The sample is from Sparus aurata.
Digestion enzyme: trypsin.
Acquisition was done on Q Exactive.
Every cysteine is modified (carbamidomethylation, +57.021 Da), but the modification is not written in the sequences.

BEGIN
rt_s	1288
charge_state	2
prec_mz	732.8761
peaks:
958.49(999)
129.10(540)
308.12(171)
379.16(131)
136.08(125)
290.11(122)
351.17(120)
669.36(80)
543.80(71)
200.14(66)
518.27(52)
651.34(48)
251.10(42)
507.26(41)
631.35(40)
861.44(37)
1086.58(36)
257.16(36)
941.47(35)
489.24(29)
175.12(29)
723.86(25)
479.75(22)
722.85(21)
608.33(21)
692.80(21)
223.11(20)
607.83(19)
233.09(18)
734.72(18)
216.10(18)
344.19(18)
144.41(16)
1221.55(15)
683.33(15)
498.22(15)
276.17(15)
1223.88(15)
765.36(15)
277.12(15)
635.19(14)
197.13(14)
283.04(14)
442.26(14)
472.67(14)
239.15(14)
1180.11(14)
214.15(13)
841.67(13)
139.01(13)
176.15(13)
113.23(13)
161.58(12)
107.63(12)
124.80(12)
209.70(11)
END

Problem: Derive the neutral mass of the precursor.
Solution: Evaluating 2 × (m/z − 1.00728) gives 1463.738 Da.

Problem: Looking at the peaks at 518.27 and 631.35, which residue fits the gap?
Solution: The peaks are 113.08 apart, matching leucine or isoleucine (L/I) with residue mass 113.08.

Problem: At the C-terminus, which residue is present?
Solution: R (arginine).

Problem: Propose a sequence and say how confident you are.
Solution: YSGAKPETLGANTR - 99%

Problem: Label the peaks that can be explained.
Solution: 136.08 -> imm(Y); 175.12 -> y1+; 200.14 -> int(AK); 216.10 -> int(NT); 223.11 -> a2+; 233.09 -> b2-H2O+; 251.10 -> b2+; 257.16 -> int(GAK); 276.17 -> y2+; 290.11 -> b3-H2O+; 308.12 -> b3+; 344.19 -> int(SGAK); 351.17 -> a4+; 379.16 -> b4+; 479.75 -> y9++; 489.24 -> b5-H2O+; 507.26 -> b5+; 518.27 -> y5+; 543.80 -> y10++; 607.83 -> y12++; 608.33 -> y12++ isotope; 631.35 -> y6+; 651.34 -> y13++; 723.86 -> prec-H2O++; 861.44 -> y8+; 941.47 -> y9-NH3+; 958.49 -> y9+; 1086.58 -> y10+

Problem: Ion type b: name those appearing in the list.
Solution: b2, b3, b4 and b5.